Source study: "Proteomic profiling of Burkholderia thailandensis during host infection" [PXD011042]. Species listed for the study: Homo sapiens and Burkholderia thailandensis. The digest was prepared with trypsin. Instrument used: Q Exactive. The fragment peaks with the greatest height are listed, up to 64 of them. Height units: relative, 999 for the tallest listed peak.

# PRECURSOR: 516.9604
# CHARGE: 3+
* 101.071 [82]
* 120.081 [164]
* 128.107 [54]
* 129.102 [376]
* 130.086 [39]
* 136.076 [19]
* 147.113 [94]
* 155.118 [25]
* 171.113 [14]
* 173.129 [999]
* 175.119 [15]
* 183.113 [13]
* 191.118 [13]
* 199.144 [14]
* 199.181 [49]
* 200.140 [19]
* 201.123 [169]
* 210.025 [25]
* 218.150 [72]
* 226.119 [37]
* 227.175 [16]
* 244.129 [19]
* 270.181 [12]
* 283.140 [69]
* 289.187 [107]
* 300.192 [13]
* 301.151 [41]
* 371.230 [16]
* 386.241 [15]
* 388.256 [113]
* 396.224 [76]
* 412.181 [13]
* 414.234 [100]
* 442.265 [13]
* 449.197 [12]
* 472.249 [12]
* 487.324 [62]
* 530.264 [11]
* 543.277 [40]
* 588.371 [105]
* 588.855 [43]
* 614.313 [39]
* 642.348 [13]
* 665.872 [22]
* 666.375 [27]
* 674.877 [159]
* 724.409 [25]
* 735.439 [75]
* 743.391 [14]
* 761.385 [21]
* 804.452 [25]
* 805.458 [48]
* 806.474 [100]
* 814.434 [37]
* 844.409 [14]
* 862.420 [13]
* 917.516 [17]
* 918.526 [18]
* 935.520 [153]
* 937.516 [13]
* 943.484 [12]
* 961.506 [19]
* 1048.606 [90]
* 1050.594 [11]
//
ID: VSADVVATAFELAKK
How sure: 90%
Chemical formula: C70H117N17O22
Mass error: +2.2 ppm
Share of listed intensity explained: 26%
Backbone bonds with an ion: 7 of 14
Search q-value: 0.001
Protein match: Enoyl-CoA hydratase/isomerase family protein (C7S16_3104, A0AAW9D765)
Organism: Burkholderia thailandensis
Peaks accounted for:
y1-H2O+	129.102
immonium F	120.081
y5+	588.371
y7+	806.474
y1+	147.113
y6+	735.439
y11++	588.855
y1-NH3+	130.086
b9+	814.434
b10+	961.506
b8+	743.391
b7+	642.348
b5+	472.249
b10-H2O+	943.484
Apparently also in the isolation window: TVGDKLEAFTVVAAK [z=3] - b2+ 201.123, y2+ 218.150, y3+ 289.187, y4+ 388.256, y5+ 487.324, y9+ 935.520, y10+ 1048.606